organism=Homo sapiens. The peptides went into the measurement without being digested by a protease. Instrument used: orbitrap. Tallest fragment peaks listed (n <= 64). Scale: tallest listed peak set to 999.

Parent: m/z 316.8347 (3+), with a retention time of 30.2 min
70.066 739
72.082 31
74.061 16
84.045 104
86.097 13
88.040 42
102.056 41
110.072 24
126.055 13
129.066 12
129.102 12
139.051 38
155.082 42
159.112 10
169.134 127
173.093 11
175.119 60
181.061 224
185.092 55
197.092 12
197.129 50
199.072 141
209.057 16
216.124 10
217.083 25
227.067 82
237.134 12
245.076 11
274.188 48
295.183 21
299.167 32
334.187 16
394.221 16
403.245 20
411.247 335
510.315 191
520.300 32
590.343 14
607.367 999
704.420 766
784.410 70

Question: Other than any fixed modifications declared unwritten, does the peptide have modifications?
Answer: No modification to report.

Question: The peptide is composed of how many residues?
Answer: 8 amino acid residues.

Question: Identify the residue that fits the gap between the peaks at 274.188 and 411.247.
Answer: Difference 137.059, in line with histidine (H) (residue mass 137.059).

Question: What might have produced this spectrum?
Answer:
1. EDPPVHVR: 0.99

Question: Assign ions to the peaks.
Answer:
175.119,y1
274.188,y2
411.247,y3
510.315,y4
607.367,y5
704.420,y6
245.076,b2
394.221,y3-NH3
590.343,y5-NH3
227.067,b2-H2O
102.056,a1
217.083,a2
169.134,internal PV-CO
197.129,internal PV
237.134,internal VH
334.187,internal PVH
70.066,imm(P)
72.082,imm(V)
84.045,imm(E-H2O)
88.040,imm(D)
110.072,imm(H)

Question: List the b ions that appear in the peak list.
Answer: b2.

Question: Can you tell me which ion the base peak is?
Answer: Peak at m/z 607.367, assigned y5: the last 5 residues (PVHVR), charge 1+.

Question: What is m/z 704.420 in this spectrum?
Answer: The annotation at m/z 704.420 is y6, which stands for the last 6 residues (PPVHVR), charge 1+.

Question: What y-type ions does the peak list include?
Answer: y1, y2, y3, y4, y5 and y6.